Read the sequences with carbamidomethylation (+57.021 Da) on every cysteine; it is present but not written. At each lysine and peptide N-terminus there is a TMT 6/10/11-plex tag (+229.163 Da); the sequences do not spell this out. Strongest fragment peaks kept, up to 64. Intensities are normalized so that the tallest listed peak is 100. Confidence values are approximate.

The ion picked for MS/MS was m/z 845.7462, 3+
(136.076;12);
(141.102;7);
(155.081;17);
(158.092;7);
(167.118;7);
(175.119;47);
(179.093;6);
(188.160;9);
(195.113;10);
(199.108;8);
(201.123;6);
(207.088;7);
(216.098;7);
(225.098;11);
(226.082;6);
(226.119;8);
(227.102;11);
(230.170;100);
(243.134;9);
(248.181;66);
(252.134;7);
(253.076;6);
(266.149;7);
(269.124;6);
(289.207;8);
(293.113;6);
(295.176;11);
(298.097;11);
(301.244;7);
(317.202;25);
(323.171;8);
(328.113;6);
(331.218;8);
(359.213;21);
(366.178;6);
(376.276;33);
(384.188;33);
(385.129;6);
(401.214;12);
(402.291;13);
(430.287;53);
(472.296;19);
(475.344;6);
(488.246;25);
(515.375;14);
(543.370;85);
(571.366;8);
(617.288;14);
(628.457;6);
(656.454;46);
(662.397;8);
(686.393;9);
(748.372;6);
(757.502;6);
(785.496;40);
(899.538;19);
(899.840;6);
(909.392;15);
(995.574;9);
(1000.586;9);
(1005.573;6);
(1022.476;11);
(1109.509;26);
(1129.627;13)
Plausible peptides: {"SLLLENTECHSIYEESPER": "high"}
Modified residues: only the fixed ones; Formula: C105[13C]4H172N27[15N]O39S; Bonds covered: 15 of 18; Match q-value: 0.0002; Protein match: WD repeat domain 47 (Wdr47, G3V9M3); Residues: 366-384; Species: Rattus norvegicus; Observed mass: 2534.217 Da; Order not fixed by the main ion series: C9-H10, Y13-E14, P17-E18
Ion assignments: {"imm(Y)": 136.076, "y1-NH3": 158.092, "y1": 175.119, "int PE-CO": 199.108, "int SI": 201.123, "int HS-H2O": 207.088, "int NT": 216.098, "int HS": 225.098, "int PE": 227.102, "intact tag": 230.170, "int LE": 243.134, "a1": 289.207, "int YE": 293.113, "int CH": 298.097, "b1": 317.202, "y3-NH3": 384.188, "int CHS": 385.129, "y3": 401.214, "a2": 402.291, "b2": 430.287, "y4": 488.246, "a3": 515.375, "b3": 543.370, "y5": 617.288, "a4": 628.457, "b4": 656.454, "b11-H2O²⁺": 748.372, "a5": 757.502, "b5": 785.496, "b6": 899.538, "y7": 909.392, "b7": 1000.586, "y8": 1022.476, "y9": 1109.509, "b8": 1129.627}

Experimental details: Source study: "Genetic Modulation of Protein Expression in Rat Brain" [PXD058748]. Sample from Rattus norvegicus. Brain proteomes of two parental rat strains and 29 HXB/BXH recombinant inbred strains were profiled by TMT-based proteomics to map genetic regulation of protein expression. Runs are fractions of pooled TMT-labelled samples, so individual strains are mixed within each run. Proteolysis was carried out with trypsin. The spectra come from Orbitrap Fusion, and fragmentation was by HCD.